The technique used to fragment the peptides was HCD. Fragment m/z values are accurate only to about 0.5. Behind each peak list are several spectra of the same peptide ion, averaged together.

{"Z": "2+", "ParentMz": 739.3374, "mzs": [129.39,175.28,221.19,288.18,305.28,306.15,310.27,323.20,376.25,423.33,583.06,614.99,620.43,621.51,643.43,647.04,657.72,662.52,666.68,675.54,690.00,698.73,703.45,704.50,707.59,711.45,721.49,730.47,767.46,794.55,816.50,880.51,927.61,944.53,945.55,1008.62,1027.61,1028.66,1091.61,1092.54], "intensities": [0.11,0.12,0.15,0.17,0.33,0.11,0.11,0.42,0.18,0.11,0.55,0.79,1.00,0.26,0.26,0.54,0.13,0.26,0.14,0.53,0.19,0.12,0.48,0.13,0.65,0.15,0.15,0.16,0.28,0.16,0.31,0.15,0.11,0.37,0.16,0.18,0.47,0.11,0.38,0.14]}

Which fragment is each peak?
  175.28 y1 +R
  376.25 y4 +GSG
  620.43 y6 +PF
  767.46 y7 +M[Oxidation]
  880.51 y8 +L
  1008.62 y9 +Q
  647.04 y11^2 +HM[Oxidation]
  323.20 b3 +GQH
  711.45 b6 +M[Oxidation]QL
  305.28 b3-H2O
  730.47 prec-H2O^2
  621.51 y6 iso1

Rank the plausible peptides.
GQHM[Oxidation]QLM[Oxidation]PFGSGR (secure, 99%)